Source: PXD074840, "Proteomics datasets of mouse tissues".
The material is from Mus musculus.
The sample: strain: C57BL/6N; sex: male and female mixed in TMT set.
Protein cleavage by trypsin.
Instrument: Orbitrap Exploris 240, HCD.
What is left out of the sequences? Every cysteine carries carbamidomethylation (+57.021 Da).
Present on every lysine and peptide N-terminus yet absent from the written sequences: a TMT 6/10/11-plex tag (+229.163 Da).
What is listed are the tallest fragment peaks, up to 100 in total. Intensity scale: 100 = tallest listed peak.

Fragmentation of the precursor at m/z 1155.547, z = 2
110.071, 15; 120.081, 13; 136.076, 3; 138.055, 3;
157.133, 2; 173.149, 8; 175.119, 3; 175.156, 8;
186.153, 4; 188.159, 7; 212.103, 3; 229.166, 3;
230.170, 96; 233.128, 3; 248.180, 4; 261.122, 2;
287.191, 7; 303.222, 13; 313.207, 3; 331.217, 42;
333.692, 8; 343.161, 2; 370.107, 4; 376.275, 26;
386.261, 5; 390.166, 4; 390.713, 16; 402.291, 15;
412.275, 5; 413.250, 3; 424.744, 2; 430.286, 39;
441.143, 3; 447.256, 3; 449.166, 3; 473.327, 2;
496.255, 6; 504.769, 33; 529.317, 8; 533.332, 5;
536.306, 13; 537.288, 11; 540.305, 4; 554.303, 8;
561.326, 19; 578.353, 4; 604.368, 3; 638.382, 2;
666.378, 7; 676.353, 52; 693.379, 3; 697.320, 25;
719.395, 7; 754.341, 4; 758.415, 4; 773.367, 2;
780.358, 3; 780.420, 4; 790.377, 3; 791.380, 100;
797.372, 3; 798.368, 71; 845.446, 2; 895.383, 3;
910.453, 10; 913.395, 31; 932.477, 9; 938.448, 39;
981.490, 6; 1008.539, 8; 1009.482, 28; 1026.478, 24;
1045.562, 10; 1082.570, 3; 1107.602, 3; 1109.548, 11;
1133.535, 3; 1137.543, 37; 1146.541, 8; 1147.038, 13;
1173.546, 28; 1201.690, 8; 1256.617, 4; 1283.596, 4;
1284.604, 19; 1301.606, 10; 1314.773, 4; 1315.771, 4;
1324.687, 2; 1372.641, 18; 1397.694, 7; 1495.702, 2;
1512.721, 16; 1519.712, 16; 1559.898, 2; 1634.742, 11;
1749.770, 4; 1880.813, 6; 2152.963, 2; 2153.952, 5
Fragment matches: none made
Best candidate: no confident match
Precursor neutral mass: 2309.079 Da